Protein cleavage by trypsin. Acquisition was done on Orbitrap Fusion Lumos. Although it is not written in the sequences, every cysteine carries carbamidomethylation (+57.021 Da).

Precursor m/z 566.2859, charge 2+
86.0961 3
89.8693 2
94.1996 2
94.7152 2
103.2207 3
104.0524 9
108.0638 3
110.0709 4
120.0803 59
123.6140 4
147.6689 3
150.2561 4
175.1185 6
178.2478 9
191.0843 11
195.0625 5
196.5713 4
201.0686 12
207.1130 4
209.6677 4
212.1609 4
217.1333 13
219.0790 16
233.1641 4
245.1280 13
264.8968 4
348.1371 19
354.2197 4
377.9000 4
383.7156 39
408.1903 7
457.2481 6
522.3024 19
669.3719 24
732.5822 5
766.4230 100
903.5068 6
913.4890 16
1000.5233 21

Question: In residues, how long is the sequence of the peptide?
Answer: Peptide length = 9 residues.

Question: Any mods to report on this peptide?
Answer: No modification to report.

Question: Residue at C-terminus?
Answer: Arginine, symbol R.

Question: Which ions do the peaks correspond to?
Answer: 175.12 -> y1 +R | 522.30 -> y4 +YIA | 669.37 -> y5 +F | 766.42 -> y6 +P | 383.72 -> y6 2+ | 913.49 -> y7 +F | 457.25 -> y7 2+ | 1000.52 -> y8 +S | 219.08 -> b2 +MS | 201.07 -> b2-H2O | 348.14 -> b3-H2O | 191.08 -> a2 | 217.13 -> internal FP-CO | 245.13 -> internal FP | 408.19 -> internal PFY | 86.10 -> imm L/I | 104.05 -> imm M | 120.08 -> imm F

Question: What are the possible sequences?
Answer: MSFPFYIAR
Posterior probability: 0.99

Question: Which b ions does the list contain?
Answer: b2.